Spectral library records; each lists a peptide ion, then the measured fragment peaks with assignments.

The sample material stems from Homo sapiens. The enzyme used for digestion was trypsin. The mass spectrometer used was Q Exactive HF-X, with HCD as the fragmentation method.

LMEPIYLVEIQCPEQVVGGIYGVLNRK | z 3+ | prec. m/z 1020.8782
211.144:424
215.140:180
217.137:999 [a2]
227.103:207
229.119:187
245.132:728 [b2]
272.124:192
277.118:293
300.606:235
341.219:253
345.224:203
355.163:284
374.208:394 [internal-PIY]
485.240:324
487.291:437 [internal-PIYL]
499.249:221
507.119:185
530.340:212 [y4]
555.789:200
584.313:186 [b5]
586.334:815
587.347:231
598.323:234
614.317:288
637.324:188
714.388:415
715.402:647 [internal-PIYLVE]
747.372:235 [b6]
814.953:387 [y15++]
825.452:201
849.490:183 [y7]
866.456:388 [y16++]
866.958:486 [y16++ isotope]
921.974:211 [y17-NH3++]
930.480:241 [y17++]
930.982:405 [y17++ isotope]
987.036:387 [y18++]
987.533:531 [y18++ isotope]
1034.523:207
1043.051:199 [y19-NH3++]
1051.566:781 [y19++]
1076.635:695 [y10]
1077.621:244
1082.546:447
1101.087:560 [y20++]
1111.588:242
1133.049:239
1157.614:418 [y21++]
1175.671:404 [y11]
1189.604:329
1198.622:340
1239.149:333 [y22++]
1239.666:600
1259.629:198
1273.623:349
1274.681:182
1296.661:179
1327.676:300
1328.654:213
1344.212:449 [y24++]
1344.743:695
1628.885:399 [y15]
1731.889:287 [y16]
2027.950:227
Confidence: confident

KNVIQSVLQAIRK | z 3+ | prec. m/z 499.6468
110.071:398
116.071:97
120.081:789
129.102:999 [y1-H2O]
130.065:163
130.086:198 [y1-NH3]
131.118:94
136.076:484
141.102:87
142.110:120
147.112:451 [y1]
157.133:106
159.091:138
159.113:132
173.127:237
175.119:317
183.148:180
185.127:97
185.164:155
186.123:182
187.105:93
197.127:97
198.087:124
198.391:89
199.107:95
199.179:116
201.122:127
214.119:137
215.138:110
220.664:129
220.689:114
221.127:85
227.101:84
242.150:124
243.143:168 [b2]
249.120:84
288.200:87
299.685:124 [y5-NH3++]
326.693:145 [b6-H2O++]
359.239:83
364.740:146 [y6++]
367.230:102
392.229:104
416.299:81 [y3]
419.386:97
442.713:284
454.416:96
455.296:84 [b4]
485.278:105
487.337:428 [y4]
493.969:112 [precursor-NH3+++]
507.428:103
583.354:126 [b5]
598.369:87 [y5-NH3]
615.393:614 [y5]
652.373:197 [b6-H2O]
653.364:95 [b6-NH3]
670.383:258 [b6]
728.480:576 [y6]
769.444:181 [b7]
787.361:92
882.537:95 [b8]
884.414:123
914.569:114 [y8]
Confidence: confident

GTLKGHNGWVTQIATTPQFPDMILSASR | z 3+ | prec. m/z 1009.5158
226.118:202 [internal-PQ]
230.113:105 [internal-TQ]
256.128:32
343.198:42 [internal-TQI]
373.185:123 [internal-PQF]
420.217:56 [y4]
476.243:38 [b9++]
525.778:52 [b10++]
533.301:83 [y5]
567.798:40
568.791:36 [y10++]
576.301:37 [b11++]
584.812:40
594.336:31 [b6]
618.326:46
623.309:30
626.327:37
631.325:69 [b12-H2O++]
640.330:235 [b12++]
668.346:35
681.346:207 [y12++]
682.869:83
687.866:38 [b13-H2O++]
696.870:159 [b13++]
708.376:33 [b7]
723.382:38 [b14-H2O++]
723.878:56 [b14-NH3++]
731.869:40 [y13++]
732.385:158 [b14++]
765.389:55 [b8]
773.904:99 [b15-H2O++]
777.428:138 [y7]
782.911:40 [b15++]
815.418:39
815.920:57
824.431:98 [b16-H2O++]
825.422:43
833.426:51 [b16++]
892.448:41 [y8]
951.486:69 [b9]
989.506:516 [y9]
1050.547:112 [b10]
1136.574:222 [y10]
1138.561:37
1151.585:55 [b11]
1236.592:34
1247.614:33 [b23++]
1264.633:62 [y11]
1276.609:30
1279.649:63 [b12]
1280.631:52
1361.683:999 [y12]
1392.709:58
1393.742:31
1462.737:116 [y13]
1463.751:156 [b14]
1546.774:33 [y14-NH3]
1563.768:176 [y14]
1566.782:31
1634.817:114 [y15]
1636.781:45
1647.837:39 [b16-H2O]
1648.843:48 [b16-NH3]
1665.867:82 [b16]
Confidence: probable